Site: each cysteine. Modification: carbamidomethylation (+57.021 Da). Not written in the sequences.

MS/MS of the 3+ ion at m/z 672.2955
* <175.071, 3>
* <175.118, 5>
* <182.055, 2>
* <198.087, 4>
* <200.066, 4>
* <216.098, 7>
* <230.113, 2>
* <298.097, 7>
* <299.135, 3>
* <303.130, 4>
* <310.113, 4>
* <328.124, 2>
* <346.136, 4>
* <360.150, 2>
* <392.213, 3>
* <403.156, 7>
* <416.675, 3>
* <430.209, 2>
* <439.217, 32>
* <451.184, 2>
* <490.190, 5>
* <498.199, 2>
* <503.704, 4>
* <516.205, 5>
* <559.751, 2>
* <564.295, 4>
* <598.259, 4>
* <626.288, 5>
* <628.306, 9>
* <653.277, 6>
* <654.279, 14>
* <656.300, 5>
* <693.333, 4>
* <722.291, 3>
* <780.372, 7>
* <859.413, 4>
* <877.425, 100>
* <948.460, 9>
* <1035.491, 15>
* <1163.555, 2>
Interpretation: [Carbamyl]-SSQGSSSSTQSAPSETASASK - 99%
Calculated monoisotopic mass: 2013.8723 Da
Error: -3.8 ppm
Explained intensity: 72%
From protein: MYND-type zinc finger-containing chromatin reader ZMYND8 (ZMYND8, Q9ULU4)
Location: 1085-1105
Ions assigned:
* <175.071, 3> "int. SS"
* <175.118, 5> "unassigned"
* <182.055, 2> "unassigned"
* <198.087, 4> "int. SQ-H2O"
* <200.066, 4> "b2-H2O"
* <216.098, 7> "int. SQ"
* <230.113, 2> "int. TQ"
* <298.097, 7> "unassigned"
* <299.135, 3> "unassigned"
* <303.130, 4> "unassigned"
* <310.113, 4> "unassigned"
* <328.124, 2> "b3-H2O"
* <346.136, 4> "b3"
* <360.150, 2> "int. SQGS"
* <392.213, 3> "y4"
* <403.156, 7> "b4"
* <416.675, 3> "unassigned"
* <430.209, 2> "y9-H2O++"
* <439.217, 32> "y9++"
* <451.184, 2> "unassigned"
* <490.190, 5> "b5"
* <498.199, 2> "unassigned"
* <503.704, 4> "unassigned"
* <516.205, 5> "unassigned"
* <559.751, 2> "unassigned"
* <564.295, 4> "y6"
* <598.259, 4> "unassigned"
* <626.288, 5> "unassigned"
* <628.306, 9> "unassigned"
* <653.277, 6> "unassigned"
* <654.279, 14> "unassigned"
* <656.300, 5> "unassigned"
* <693.333, 4> "y7"
* <722.291, 3> "unassigned"
* <780.372, 7> "y8"
* <859.413, 4> "y9-H2O"
* <877.425, 100> "y9"
* <948.460, 9> "y10"
* <1035.491, 15> "y11"
* <1163.555, 2> "y12"

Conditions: Organism of origin: Homo sapiens. Sample conditions: strain: U2OS; treatment: hydroxyurea; time: 2 h; extract: His10-SUMO-2 conjugate purification (denaturing). Enzyme used for proteolysis: trypsin. Note that fragmentation was by HCD.